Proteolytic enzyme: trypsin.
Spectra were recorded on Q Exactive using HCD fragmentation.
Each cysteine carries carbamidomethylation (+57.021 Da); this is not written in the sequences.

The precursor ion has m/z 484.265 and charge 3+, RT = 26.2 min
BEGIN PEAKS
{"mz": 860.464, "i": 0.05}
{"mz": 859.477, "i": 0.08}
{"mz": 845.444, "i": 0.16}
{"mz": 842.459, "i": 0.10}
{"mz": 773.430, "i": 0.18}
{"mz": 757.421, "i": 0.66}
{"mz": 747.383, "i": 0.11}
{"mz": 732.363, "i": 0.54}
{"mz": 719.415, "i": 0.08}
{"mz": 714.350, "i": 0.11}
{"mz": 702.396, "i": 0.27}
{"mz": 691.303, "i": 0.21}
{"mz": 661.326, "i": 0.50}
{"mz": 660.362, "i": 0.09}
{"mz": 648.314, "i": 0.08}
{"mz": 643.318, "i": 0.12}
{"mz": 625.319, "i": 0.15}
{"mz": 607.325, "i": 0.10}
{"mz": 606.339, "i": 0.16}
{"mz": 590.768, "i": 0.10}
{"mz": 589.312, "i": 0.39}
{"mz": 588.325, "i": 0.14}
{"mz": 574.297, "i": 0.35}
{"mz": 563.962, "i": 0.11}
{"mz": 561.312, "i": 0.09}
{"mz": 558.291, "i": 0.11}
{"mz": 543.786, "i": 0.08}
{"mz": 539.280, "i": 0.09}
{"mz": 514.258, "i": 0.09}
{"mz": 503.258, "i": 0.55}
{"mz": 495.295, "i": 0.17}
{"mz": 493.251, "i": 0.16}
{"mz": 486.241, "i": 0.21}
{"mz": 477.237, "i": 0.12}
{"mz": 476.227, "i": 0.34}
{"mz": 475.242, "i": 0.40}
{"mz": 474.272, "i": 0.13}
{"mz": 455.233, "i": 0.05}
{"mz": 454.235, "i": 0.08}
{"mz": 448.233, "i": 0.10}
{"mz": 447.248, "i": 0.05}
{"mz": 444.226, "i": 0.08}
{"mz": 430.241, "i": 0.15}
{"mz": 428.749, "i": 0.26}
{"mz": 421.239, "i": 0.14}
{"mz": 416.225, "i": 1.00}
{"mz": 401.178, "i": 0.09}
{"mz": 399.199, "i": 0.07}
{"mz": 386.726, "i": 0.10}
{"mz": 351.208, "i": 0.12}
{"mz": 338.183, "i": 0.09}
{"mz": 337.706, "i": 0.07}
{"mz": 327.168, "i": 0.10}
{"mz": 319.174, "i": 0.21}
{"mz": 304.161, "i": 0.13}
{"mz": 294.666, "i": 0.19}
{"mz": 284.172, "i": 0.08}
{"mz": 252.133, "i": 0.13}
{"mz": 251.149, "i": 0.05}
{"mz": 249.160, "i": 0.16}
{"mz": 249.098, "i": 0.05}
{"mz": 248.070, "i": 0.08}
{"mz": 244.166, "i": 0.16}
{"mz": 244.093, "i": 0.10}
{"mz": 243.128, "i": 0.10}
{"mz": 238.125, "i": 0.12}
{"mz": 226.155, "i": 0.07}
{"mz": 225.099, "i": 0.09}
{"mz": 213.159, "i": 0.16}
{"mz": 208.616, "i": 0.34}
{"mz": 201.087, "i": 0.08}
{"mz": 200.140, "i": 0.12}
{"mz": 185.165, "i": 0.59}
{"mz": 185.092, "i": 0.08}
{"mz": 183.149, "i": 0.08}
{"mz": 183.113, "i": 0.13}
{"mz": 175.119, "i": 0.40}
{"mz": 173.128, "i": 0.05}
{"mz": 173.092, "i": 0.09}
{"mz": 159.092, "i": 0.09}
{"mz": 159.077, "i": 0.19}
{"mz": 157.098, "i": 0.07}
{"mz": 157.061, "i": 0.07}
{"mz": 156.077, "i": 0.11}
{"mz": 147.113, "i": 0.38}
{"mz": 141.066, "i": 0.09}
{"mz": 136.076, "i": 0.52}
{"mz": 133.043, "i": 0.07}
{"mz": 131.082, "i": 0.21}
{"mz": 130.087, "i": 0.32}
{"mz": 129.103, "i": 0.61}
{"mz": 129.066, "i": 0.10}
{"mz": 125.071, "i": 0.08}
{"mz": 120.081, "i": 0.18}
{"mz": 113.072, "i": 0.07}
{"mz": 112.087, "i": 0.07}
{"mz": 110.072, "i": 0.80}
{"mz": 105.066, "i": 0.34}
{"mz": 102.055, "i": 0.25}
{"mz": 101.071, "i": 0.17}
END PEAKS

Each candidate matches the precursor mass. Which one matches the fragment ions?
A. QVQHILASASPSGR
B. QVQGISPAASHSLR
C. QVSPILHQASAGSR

Which one? A, QVQHILASASPSGR.

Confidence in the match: very high, 99%
Annotated peaks: 175.119 -> y1, 319.174 -> y3, 416.225 -> y4, 208.616 -> y4++, 503.258 -> y5, 252.133 -> y5++, 574.297 -> y6, 661.326 -> y7, 732.363 -> y8, 845.444 -> y9, 493.251 -> b4, 606.339 -> b5, 719.415 -> b6, 399.199 -> y4-NH3, 243.128 -> y5-H2O++, 643.318 -> y7-H2O, 714.350 -> y8-H2O, 338.183 -> b3-H2O, 475.242 -> b4-H2O, 476.227 -> b4-NH3, 238.125 -> b4-H2O++, 588.325 -> b5-H2O, 589.312 -> b5-NH3, 294.666 -> b5-H2O++, 702.396 -> b6-NH3, 351.208 -> b6-H2O++, 773.430 -> b7-NH3, 386.726 -> b7-H2O++, 859.477 -> b8-H2O, 860.464 -> b8-NH3, 430.241 -> b8-H2O++, 558.291 -> b11-NH3++, 101.071 -> a1, 200.140 -> a2, 131.082 -> int AS-CO, 141.066 -> int AS-H2O, 157.098 -> int SP-CO, 159.077 -> int AS, 185.092 -> int SP, 251.149 -> int HI, 110.072 -> imm H, 112.087 -> imm R-NH3